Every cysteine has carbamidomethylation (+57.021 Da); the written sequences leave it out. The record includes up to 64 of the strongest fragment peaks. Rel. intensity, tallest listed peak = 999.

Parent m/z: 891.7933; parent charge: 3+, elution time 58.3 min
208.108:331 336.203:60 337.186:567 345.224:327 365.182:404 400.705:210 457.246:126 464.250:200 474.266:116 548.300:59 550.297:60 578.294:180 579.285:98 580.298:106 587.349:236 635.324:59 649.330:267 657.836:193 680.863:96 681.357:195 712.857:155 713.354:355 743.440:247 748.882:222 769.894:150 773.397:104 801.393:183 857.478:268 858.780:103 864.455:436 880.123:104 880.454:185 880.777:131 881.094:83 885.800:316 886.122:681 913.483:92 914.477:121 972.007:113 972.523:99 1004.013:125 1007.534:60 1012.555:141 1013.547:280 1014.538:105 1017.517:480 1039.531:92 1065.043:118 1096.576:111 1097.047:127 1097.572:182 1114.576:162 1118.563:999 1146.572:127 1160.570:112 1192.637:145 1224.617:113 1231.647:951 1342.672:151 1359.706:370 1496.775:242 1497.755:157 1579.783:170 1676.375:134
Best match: no confident match
Neutral mass: 2672.358 Da

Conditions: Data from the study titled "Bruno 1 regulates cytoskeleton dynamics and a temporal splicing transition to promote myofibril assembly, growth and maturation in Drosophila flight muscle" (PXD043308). The sample under study is from Drosophila melanogaster. Conditions of this sample: material: flight muscle. Enzyme: trypsin. The measurements used Q Exactive HF as the mass spectrometer and HCD for fragmentation.